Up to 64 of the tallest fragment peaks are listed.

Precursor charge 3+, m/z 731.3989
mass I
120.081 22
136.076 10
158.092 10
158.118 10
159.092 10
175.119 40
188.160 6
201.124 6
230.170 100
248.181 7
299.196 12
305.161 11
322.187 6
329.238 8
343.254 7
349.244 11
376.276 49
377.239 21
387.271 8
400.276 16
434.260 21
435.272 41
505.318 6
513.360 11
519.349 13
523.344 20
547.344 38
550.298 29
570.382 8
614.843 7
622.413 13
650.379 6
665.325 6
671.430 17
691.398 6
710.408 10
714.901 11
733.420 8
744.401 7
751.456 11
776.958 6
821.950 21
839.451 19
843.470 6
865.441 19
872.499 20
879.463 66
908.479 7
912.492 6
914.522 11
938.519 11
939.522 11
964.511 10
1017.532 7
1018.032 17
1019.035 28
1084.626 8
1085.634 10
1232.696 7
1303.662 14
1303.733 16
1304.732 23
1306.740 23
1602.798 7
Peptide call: [TMT6plex]-FGLWRPNQVTVDDIFR 99%
Formula: C99[13C]4H155N26[15N]O26; Share of listed intensity explained: 55%; Cleavages seen: 13 of 15; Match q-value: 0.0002; Organism: Drosophila melanogaster; Residues the ladder does not order: P6-Q8
What each peak is: immonium F at 120.08, y1-NH3 at 158.09, immonium W at 159.09, y1 at 175.12, internal VT at 201.12, tag ion at 230.17, y2-NH3 at 305.16, y2 at 322.19, a1 at 349.24, b1 at 377.24, b2 at 434.26, y3 at 435.27, a3 at 519.35, b3 at 547.34, y4 at 550.30, b8^2 at 614.84, y5 at 665.33, b10^2 at 714.90, b4 at 733.42, b12^2 at 821.95, y7 at 865.44, b5-NH3 at 872.50, b13^2 at 879.46, y15^2 at 908.48, y8 at 964.51, y11 at 1303.66

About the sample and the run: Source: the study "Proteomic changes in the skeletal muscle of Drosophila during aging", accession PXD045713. This one is from Drosophila melanogaster. Peptides were generated by digestion with trypsin. MS2 spectra: HCD, acquired on Orbitrap Fusion.